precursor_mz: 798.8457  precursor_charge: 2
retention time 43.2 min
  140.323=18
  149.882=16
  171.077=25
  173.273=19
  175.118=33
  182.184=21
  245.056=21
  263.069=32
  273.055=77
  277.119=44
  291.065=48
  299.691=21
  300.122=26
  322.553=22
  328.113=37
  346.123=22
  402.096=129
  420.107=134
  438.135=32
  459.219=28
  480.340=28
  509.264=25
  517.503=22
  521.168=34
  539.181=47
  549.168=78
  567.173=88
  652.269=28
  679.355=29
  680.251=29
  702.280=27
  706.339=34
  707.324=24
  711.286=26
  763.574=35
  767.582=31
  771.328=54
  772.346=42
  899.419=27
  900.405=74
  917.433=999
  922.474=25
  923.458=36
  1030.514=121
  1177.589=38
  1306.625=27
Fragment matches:
  706.34 y6
  917.43 y8
  459.22 y8²⁺
  1030.51 y9
  1177.59 y10
  1306.63 y11
  291.07 b2
  420.11 b3
  567.17 b4
  899.42 y8-H2O
  900.41 y8-NH3
  273.06 b2-H2O
  402.10 b3-H2O
  549.17 b4-H2O
  263.07 a2
  539.18 a4
  277.12 int(EF)
  438.14 int(C(+58.01)EF)
Candidate: EC(+58.01)EFIPNSQQSEK (90%)
Mods: carboxymethylation on C2 | Theoretical neutral mass: 1595.6774 Da | Bonds covered: 5 of 12 | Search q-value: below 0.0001

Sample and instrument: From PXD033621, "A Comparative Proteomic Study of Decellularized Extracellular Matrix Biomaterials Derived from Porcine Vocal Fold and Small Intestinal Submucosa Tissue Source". organism=Sus scrofa. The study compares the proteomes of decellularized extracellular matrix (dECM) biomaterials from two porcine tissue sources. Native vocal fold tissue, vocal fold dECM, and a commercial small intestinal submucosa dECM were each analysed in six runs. Conditions of this sample: material: vocal fold; treatment: decellularized. Proteolytic enzyme: trypsin. Note that the instrument was Orbitrap Fusion.